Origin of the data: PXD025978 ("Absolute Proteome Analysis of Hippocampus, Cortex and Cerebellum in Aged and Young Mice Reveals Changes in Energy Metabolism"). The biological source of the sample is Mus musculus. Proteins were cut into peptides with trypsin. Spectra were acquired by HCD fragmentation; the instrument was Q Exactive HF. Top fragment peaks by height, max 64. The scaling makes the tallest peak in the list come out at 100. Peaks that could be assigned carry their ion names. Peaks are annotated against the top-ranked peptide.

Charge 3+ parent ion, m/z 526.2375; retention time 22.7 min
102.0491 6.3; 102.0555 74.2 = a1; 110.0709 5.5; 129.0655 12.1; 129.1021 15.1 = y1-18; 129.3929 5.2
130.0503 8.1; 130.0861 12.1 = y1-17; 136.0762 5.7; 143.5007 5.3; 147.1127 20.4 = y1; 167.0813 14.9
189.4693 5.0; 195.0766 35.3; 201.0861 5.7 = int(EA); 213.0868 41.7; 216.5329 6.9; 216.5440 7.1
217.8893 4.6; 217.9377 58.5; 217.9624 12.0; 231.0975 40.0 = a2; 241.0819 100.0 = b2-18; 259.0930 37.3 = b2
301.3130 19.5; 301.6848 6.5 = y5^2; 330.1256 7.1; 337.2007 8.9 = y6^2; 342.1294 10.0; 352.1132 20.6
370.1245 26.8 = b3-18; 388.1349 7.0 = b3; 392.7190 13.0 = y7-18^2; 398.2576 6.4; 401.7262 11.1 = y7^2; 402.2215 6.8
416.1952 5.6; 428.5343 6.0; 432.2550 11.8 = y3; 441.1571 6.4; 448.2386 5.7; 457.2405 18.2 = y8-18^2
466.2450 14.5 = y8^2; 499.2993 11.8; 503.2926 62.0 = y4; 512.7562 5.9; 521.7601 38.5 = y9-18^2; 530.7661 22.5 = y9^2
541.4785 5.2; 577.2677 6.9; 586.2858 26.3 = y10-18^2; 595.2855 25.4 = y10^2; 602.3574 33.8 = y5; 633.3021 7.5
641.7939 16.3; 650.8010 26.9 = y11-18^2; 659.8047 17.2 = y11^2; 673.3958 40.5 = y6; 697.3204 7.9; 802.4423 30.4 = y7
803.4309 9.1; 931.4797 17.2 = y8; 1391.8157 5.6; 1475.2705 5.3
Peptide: EEEEEEEAVAREK
ID confidence: 99%
Next best: n/a
Modifications: none
Monoisotopic mass: 1575.6900 Da
Share of listed intensity explained: 65%
From protein: Chromogranin-A (Chga, P26339)
Protein positions: 239-251
Protein's organism: Mus musculus
Measured neutral mass: 1575.691 Da
Order not shown by the fragments: R11-E12